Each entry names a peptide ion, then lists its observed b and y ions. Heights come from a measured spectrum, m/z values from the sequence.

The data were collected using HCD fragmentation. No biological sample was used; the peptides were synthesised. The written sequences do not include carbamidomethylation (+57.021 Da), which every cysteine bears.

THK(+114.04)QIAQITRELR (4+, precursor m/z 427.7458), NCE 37
175.119 ... 310 <y1>; 239.114 ... 450 <b2>; 241.130 ... 30 <b3++>
288.203 ... 509 <y2>; 305.159 ... 10 <b4++>; 337.701 ... 70 <y5++>
394.243 ... 230 <y6++>; 417.246 ... 90 <y3>; 458.272 ... 539 <y7++>
481.252 ... 40 <b3>; 493.791 ... 999 <y8++>; 550.333 ... 300 <y9++>
609.310 ... 50 <b4>; 614.362 ... 280 <y10++>; 674.394 ... 40 <y5>

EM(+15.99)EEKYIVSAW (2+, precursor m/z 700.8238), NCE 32
205.097 ... 999 <y1>; 276.134 ... 340 <y2>; 277.085 ... 70 <b2>
363.166 ... 50 <y3>; 406.128 ... 50 <b3>; 462.235 ... 20 <y4>
470.210 ... 20 <b7++>; 535.170 ... 50 <b4>; 663.265 ... 30 <b5>
826.329 ... 130 <b6>; 866.477 ... 20 <y7>; 939.413 ... 130 <b7>
1038.481 ... 50 <b8>; 1125.513 ... 20 <b9>; 1196.550 ... 20 <b10>

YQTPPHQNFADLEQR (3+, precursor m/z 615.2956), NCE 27
292.129 ... 270 <b2>; 303.178 ... 50 <y2>; 393.177 ... 70 <b3>
432.220 ... 20 <y3>; 545.304 ... 70 <y4>; 629.302 ... 80 <y10++>
660.331 ... 100 <y5>; 677.829 ... 190 <y11++>; 726.355 ... 999 <y12++>
731.368 ... 90 <y6>; 776.879 ... 819 <y13++>; 878.437 ... 40 <y7>
992.480 ... 70 <y8>; 1120.538 ... 50 <y9>; 1257.597 ... 30 <y10>
1354.650 ... 70 <y11>

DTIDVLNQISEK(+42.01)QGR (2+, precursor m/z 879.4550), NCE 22
175.119 ... 40 <y1>; 217.082 ... 60 <b2>; 232.140 ... 280 <y2>
330.166 ... 40 <b3>; 360.199 ... 250 <y3>; 445.193 ... 290 <b4>
530.305 ... 290 <y4>; 544.261 ... 480 <b5>; 607.828 ... 50 <y10++>
657.345 ... 330 <b6>; 659.347 ... 200 <y5>; 714.876 ... 100 <y12++>
746.379 ... 999 <y6>; 771.418 ... 190 <y13++>; 859.463 ... 440 <y7>
899.447 ... 250 <b8>; 987.522 ... 310 <y8>; 1012.531 ... 360 <b9>
1099.563 ... 70 <b10>; 1101.565 ... 779 <y9>; 1214.649 ... 579 <y10>
1228.606 ... 50 <b11>; 1313.717 ... 100 <y11>; 1398.711 ... 80 <b12>
1428.744 ... 110 <y12>; 1526.770 ... 80 <b13>; 1583.791 ... 20 <b14>

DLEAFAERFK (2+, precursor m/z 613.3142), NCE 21
147.113 ... 170 <y1>; 229.118 ... 749 <b2>; 294.181 ... 130 <y2>
358.161 ... 699 <b3>; 399.219 ... 30 <y6++>; 429.198 ... 500 <b4>
434.737 ... 380 <y7++>; 450.282 ... 320 <y3>; 466.727 ... 100 <b8++>
499.259 ... 999 <y8++>; 555.801 ... 879 <y9++>; 576.266 ... 160 <b5>
579.325 ... 300 <y4>; 647.304 ... 130 <b6>; 650.362 ... 769 <y5>
776.346 ... 140 <b7>; 797.430 ... 819 <y6>; 868.468 ... 719 <y7>
932.447 ... 140 <b8>; 997.510 ... 380 <y8>; 1079.516 ... 150 <b9>

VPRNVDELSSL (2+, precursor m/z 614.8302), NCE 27
132.102 ... 240 <y1>; 197.128 ... 10 <b2>; 219.134 ... 989 <y2>
306.166 ... 330 <y3>; 341.188 ... 20 <b6++>; 353.230 ... 20 <b3>
405.709 ... 190 <b7++>; 419.250 ... 50 <y4>; 462.251 ... 230 <b8++>
467.272 ... 30 <b4>; 505.767 ... 230 <b9++>; 548.293 ... 20 <y5>
549.283 ... 110 <b10++>; 565.296 ... 70 <y10++>; 566.341 ... 90 <b5>
663.320 ... 10 <y6>; 681.368 ... 210 <b6>; 810.410 ... 649 <b7>
923.495 ... 999 <b8>; 1010.527 ... 779 <b9>; 1032.532 ... 20 <y9>
1097.559 ... 170 <b10>; 1129.585 ... 50 <y10>

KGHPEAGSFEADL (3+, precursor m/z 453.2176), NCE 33
132.102 ... 999 <y1>; 186.124 ... 50 <b2>; 247.129 ... 539 <y2>
310.661 ... 10 <b6++>; 318.166 ... 20 <y3>; 323.183 ... 340 <b3>
339.172 ... 50 <b7++>; 382.688 ... 300 <b8++>; 447.209 ... 180 <y4>
456.222 ... 270 <b9++>; 520.743 ... 250 <b10++>; 549.278 ... 50 <b5>
556.262 ... 40 <b11++>; 613.775 ... 20 <b12++>; 620.315 ... 60 <b6>
677.337 ... 60 <b7>; 764.369 ... 270 <b8>; 911.437 ... 180 <b9>
1040.480 ... 70 <b10>

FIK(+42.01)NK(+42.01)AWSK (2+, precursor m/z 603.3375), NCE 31
147.113 ... 100 <y1>; 234.145 ... 240 <y2>; 261.160 ... 150 <b2>
420.224 ... 190 <y3>; 431.265 ... 150 <b3>; 473.261 ... 300 <y7++>
491.261 ... 180 <y4>; 529.803 ... 140 <y8++>; 545.308 ... 30 <b4>
661.367 ... 170 <y5>; 715.414 ... 40 <b5>; 775.410 ... 529 <y6>
945.515 ... 999 <y7>; 972.530 ... 20 <b7>; 1058.599 ... 70 <y8>

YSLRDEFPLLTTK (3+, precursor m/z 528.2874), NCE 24
147.113 ... 20 <y1>; 248.160 ... 30 <y2>; 251.103 ... 80 <b2>
318.161 ... 10 <b5++>; 336.718 ... 999 <y6++>; 349.208 ... 80 <y3>
382.682 ... 100 <b6++>; 410.252 ... 60 <y7++>; 456.217 ... 150 <b7++>
462.292 ... 190 <y4>; 504.743 ... 100 <b8++>; 561.285 ... 20 <b9++>
575.376 ... 180 <y5>; 610.338 ... 40 <y10++>; 635.315 ... 10 <b5>
666.880 ... 330 <y11++>; 672.429 ... 829 <y6>; 710.396 ... 500 <y12++>
764.357 ... 280 <b6>; 819.497 ... 30 <y7>; 911.426 ... 340 <b7>
1121.563 ... 10 <b9>